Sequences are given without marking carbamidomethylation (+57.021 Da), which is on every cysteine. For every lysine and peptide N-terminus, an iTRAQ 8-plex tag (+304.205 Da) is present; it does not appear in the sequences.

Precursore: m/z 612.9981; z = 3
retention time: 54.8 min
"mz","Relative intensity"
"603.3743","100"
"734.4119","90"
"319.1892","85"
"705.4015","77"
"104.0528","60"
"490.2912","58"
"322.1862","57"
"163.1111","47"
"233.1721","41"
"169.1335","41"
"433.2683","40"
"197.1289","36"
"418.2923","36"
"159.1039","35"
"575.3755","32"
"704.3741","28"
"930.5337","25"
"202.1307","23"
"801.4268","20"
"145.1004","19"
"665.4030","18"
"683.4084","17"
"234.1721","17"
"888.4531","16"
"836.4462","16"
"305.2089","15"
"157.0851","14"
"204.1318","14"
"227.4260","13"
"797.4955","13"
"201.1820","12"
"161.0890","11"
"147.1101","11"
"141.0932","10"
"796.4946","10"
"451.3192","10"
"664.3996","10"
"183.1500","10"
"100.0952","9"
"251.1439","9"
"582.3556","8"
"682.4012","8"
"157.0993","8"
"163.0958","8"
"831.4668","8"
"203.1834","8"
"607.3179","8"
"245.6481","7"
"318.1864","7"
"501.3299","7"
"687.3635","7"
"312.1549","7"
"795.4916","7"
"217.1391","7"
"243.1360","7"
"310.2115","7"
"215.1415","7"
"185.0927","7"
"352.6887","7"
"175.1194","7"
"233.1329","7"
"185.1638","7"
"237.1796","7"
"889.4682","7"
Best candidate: LTADMISPPLGDFR
Est. probability: 99%
Mods: only the fixed ones
Formula: C75[13C]7H133N20[15N]O24S
Precursor mass error: -1.8 ppm
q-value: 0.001
Protein: CDC42 effector protein 1 (CDC42EP1, A0A8C2SGB7)
Residues the ladder does not order: T2-D4, L10-D12
Ions assigned:
- 705.4015: b4
- 104.0528: Imm-M
- 322.1862: y2
- 418.2923: b1
- 704.3741: y6
- 801.4268: y7
- 888.4531: y8
- 836.4462: b5
- 305.2089: intact tag
- 607.3179: y5
- 501.3299: b2-H2O
- 352.6887: y6²⁺
- 175.1194: y1

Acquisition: Taxonomy: Capra hircus. The sample: strain: Anhui white goat; material: ovary; itraq mix: prepubertal and pubertal ovaries. The proteins were cleaved with trypsin. Tandem mass spectra were obtained on Q Exactive HF.